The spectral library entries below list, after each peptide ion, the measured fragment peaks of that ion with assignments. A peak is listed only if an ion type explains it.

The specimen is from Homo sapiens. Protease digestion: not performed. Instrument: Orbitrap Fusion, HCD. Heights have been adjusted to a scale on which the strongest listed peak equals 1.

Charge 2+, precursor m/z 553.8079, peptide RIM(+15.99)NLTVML
<peaks>
86.097		1.00 <imm(L/I)>
104.053		0.25 <imm(M)>
132.103		0.14 <y1>
263.144		0.21 <y2>
364.203		0.06 <b6-H2O++>
413.738		0.10 <b7-H2O++>
422.743		0.04 <b7++>
488.264		0.11 <b8++>
531.276		0.06 <b4>
727.398		0.10 <b6-H2O>
745.409		0.09 <b6>
780.478		0.05 <b7-CH4SO>
816.483		0.08 <a7>
844.478		0.51 <b7>
975.519		0.09 <b8>
</peaks>
Confidence: 0.99

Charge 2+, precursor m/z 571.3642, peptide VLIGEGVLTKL
<peaks>
84.044		0.04 <imm(E-H2O)>
84.081		0.08 <imm(K-NH3)>
86.096		1.00 <imm(L/I)>
132.102		0.08 <y1>
171.113		0.04 <internal-IG>
185.165		0.91 <a2>
187.071		0.06 <internal-GE>
199.181		0.07 <internal-LI-CO>
212.140		0.04 <internal-TK-H2O>
213.160		0.73 <b2>
215.139		0.04 <internal-LT>
227.175		0.03 <internal-LI>
230.150		0.13 <internal-TK>
244.093		0.08 <internal-GEG>
260.197		0.18 <y2>
270.181		0.05 <internal-GVL>
286.140		0.03 <internal-EGV>
300.156		0.04 <internal-IGE>
326.244		0.08 <b3>
343.161		0.07 <internal-GEGV>
343.234		0.05 <y3-H2O>
357.177		0.04 <internal-IGEG>
361.244		0.14 <y3>
371.229		0.03 <y7-H2O++>
465.287		0.13 <y9++>
474.329		0.13 <y4>
505.816		0.22 <b10++>
512.308		0.04 <b5>
541.335		0.03 <a6>
562.358		0.05 <prec-H2O++>
569.329		0.04 <b6>
630.419		0.13 <y6>
668.397		0.06 <b7>
759.460		0.08 <y7>
781.480		0.06 <b8>
798.472		0.08 <y8-H2O>
816.482		0.69 <y8>
864.519		0.03 <b9-H2O>
882.529		0.09 <b9>
911.555		0.04 <y9-H2O>
929.565		0.88 <y9>
1010.621		0.04 <b10>
1042.648		0.07 <y10>
</peaks>
Confidence: 0.99

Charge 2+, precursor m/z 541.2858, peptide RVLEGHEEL
<peaks>
84.045		0.13 <imm(E-H2O)>
86.097		0.39 <imm(L/I)>
102.055		0.15 <imm(E)>
110.072		1.00 <imm(H)>
112.087		0.04 <imm(R-NH3)>
132.102		0.12 <y1>
167.094		0.06 <internal-GH-CO>
195.088		0.05 <internal-GH>
243.135		0.14 <y2-H2O>
324.132		0.06 <internal-EGH>
341.266		0.04 <a3>
346.698		0.29 <b6++>
369.262		0.06 <b3>
411.220		0.43 <b7++>
470.311		0.05 <a4>
475.742		0.53 <b8++>
481.280		0.04 <b4-NH3>
498.307		0.18 <b4>
527.335		0.16 <a5>
532.284		0.13 <prec-H2O++>
538.305		0.05 <b5-NH3>
555.329		0.58 <b5>
664.394		0.13 <a6>
692.389		0.29 <b6>
793.433		0.04 <a7>
821.435		0.09 <b7>
</peaks>
Confidence: 0.99